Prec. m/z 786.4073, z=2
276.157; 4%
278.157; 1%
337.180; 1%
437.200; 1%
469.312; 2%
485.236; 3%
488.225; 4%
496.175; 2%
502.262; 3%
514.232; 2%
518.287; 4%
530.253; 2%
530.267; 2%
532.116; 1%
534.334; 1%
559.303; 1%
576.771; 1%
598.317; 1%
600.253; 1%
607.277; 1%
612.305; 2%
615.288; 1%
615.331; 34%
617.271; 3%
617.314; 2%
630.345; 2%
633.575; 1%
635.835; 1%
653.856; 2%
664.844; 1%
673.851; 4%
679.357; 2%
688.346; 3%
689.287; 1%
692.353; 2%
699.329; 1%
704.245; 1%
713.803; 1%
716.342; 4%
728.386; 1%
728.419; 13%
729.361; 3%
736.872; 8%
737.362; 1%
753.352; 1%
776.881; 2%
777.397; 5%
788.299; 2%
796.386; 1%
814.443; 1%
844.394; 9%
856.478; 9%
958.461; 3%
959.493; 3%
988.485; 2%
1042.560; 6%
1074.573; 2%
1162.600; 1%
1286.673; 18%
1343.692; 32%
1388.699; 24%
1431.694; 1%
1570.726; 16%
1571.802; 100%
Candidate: VEGPFWQIPELEK
Match confidence: firm, 99%
Modifications: none; Measured neutral mass: 1570.800 Da; Residues the ladder does not order: P4-F5, E10-L11, E12-K13
Assigned peaks:
1571.802	prec
615.331	y5
1343.692	y11
1286.673	y10
728.419	y6
856.478	y7
844.394	b7
736.872	y12++
1042.560	y8
777.397	prec-H2O++
716.342	b6
518.287	y4
276.157	y2
688.346	a6
530.267	b5
598.317	y5-NH3

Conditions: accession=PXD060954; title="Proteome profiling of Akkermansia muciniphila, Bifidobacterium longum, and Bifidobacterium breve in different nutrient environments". The biological source of the sample is Akkermansia muciniphila ATCC BAA-835. Protein digestion was performed with trypsin. Mass spectrometer: timsTOF Pro.